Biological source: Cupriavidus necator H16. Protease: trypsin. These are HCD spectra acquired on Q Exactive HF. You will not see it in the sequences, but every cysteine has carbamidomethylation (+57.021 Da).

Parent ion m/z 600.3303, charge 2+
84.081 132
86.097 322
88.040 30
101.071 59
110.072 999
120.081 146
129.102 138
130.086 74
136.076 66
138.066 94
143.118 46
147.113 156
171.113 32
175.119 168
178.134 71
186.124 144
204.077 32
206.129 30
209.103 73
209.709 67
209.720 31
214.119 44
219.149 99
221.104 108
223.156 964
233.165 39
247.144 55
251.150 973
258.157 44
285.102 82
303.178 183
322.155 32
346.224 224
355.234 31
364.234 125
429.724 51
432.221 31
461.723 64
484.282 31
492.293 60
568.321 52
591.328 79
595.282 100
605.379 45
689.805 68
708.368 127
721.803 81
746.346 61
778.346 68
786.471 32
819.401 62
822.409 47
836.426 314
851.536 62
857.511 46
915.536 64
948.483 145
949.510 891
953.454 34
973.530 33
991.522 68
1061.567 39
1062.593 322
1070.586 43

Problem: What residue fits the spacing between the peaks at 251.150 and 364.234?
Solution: Gap 113.084: leucine or isoleucine (L/I), residue mass 113.084.

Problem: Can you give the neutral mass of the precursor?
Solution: The expression (m/z − 1.00728) × 2 evaluates to 1198.646 Da.

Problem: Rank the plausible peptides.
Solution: HLIQLYEQR 99%

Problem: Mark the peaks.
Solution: 175.119 [y1], 303.178 [y2], 432.221 [y3], 595.282 [y4], 708.368 [y5], 836.426 [y6], 949.510 [y7], 1062.593 [y8], 251.150 [b2], 364.234 [b3], 492.293 [b4], 605.379 [b5], 819.401 [y6-NH3], 346.224 [b3-H2O], 223.156 [a2], 591.328 [prec-H2O^2], 355.234 [LIQ internal], 86.097 [L/I immonium], 101.071 [Q immonium], 110.072 [H immonium], 136.076 [Y immonium]
Looks chimeric with: HITNLQDMVK (2+), giving 147.113 [y1], 822.409 [b7], 948.483 [y8], 953.454 [b8], 1061.567 [y9]